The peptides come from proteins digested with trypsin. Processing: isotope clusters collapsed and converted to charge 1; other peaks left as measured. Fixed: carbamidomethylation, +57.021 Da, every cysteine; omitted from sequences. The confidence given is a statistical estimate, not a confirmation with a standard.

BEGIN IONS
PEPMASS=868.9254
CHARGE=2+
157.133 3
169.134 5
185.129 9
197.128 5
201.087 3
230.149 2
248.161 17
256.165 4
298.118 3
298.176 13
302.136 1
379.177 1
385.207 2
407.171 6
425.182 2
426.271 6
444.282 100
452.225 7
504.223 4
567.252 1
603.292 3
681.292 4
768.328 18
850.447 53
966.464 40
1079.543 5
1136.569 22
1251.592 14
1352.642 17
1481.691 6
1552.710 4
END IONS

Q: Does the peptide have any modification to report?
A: Nope.

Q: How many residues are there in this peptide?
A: 16 residues in total.

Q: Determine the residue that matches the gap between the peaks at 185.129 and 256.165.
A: Spacing 71.036 -> alanine (A), residue mass 71.037.

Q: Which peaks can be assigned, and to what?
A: 452.225: y3 | 567.252: y4 | 681.292: y5 | 768.328: y6 | 966.464: y8 | 1079.543: y9 | 1136.569: y10 | 1251.592: y11 | 1352.642: y12 | 1481.691: y13 | 1552.710: y14 | 185.129: b2 | 256.165: b3 | 385.207: b4 | 157.133: a2 | 201.087: int(AE) | 302.136: int(AET)

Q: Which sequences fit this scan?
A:
- LAAETDGIVVSNDNYR - 99%

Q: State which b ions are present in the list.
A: b2, b3 and b4.

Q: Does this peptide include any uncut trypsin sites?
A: None.

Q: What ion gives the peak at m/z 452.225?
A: The m/z 452.225 peak is y3, meaning the last 3 residues (NYR), charge 1+.

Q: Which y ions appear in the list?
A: y3, y4, y5, y6, y8, y9, y10, y11, y12, y13 and y14.